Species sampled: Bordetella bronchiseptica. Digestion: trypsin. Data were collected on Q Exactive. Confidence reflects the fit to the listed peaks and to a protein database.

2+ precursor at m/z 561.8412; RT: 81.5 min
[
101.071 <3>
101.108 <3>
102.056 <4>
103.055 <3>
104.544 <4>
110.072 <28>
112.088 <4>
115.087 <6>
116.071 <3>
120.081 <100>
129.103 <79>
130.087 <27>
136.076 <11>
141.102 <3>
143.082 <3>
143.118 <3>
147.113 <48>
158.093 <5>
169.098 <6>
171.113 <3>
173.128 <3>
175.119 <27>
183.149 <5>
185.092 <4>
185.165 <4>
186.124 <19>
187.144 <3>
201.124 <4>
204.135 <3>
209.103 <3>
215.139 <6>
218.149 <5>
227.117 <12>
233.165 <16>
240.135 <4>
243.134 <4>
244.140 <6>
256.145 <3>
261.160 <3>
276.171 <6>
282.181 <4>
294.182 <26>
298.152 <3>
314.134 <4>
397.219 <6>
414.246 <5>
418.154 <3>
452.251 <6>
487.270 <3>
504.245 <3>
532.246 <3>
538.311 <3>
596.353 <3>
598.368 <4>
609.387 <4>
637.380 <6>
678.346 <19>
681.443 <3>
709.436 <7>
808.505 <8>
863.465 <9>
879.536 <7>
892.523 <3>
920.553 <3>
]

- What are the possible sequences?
  SRAPLALPAAR (0.99)

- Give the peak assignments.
    112.088 imm R-NH3
  158.093 y1-NH3
  175.119 y1
  227.117 b2-NH3
  244.140 b2
  298.152 b3-NH3
  397.219 y4-NH3
  414.246 y4
  596.353 b6
  598.368 y6
  681.443 a7
  709.436 b7
  808.505 y8
  879.536 y9

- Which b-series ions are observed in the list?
  b2, b6 and b7.

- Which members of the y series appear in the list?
  y1, y4, y6, y8 and y9.